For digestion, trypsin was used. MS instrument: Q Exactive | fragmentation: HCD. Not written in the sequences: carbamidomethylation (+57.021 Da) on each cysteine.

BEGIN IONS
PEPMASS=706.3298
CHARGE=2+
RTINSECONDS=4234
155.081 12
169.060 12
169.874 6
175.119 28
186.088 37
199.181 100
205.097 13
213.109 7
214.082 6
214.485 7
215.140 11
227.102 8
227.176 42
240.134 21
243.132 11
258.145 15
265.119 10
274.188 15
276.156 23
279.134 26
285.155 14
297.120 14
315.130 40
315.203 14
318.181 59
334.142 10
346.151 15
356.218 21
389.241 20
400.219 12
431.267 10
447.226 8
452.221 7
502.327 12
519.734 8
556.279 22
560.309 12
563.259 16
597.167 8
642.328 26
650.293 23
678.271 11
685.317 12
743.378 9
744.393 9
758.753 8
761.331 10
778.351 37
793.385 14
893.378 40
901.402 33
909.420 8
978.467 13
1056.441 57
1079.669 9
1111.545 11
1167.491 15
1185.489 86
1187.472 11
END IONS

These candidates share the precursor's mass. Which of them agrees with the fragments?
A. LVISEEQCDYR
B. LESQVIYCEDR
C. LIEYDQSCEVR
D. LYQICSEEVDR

C

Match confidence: 99%
Ion assignments: y1 (175.119) | y2 (274.188) | y4 (563.259) | y5 (650.293) | y6 (778.351) | y7 (893.378) | y8 (1056.441) | y9 (1185.489) | b2 (227.176) | b3 (356.218) | y6-NH3 (761.331) | a2 (199.181) | internal-IE-CO (215.140) | internal-IE (243.132)